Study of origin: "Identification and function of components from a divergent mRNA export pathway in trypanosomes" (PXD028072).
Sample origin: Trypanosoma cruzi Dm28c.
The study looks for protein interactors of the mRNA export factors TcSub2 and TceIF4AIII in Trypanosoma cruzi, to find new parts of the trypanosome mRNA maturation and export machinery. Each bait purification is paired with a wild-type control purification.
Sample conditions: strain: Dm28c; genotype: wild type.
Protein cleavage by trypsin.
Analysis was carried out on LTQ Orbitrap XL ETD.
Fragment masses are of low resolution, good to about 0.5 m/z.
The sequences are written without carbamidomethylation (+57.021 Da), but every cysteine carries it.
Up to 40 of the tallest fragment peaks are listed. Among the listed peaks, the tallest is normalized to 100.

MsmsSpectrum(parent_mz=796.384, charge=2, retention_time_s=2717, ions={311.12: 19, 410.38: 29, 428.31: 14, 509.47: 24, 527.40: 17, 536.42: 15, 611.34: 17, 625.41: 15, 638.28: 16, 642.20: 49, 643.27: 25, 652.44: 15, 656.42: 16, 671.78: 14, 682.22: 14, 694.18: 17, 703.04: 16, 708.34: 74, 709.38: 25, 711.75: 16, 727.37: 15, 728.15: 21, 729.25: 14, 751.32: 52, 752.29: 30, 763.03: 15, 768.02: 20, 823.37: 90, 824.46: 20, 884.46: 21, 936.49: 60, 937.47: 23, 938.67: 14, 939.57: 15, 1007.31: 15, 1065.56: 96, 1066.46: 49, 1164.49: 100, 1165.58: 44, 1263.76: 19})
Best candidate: VAGTVVELDGDEMTR
Confidence: 0.99
Modified residues: none | Cleavages seen: 7 of 14 | Stretches of unproven order: V1-T4, G10-D11, E12-R15
Fragment matches: 410.38: b5-H2O, 428.31: b5, 509.47: b6-H2O, 527.40: b6, 536.42: y4, 656.42: b7, 708.34: y6, 709.38: y6 isotope, 823.37: y7, 824.46: y7 isotope, 884.46: b9, 936.49: y8, 937.47: y8 isotope, 1065.56: y9, 1066.46: y9 isotope, 1164.49: y10, 1165.58: y10 isotope, 1263.76: y11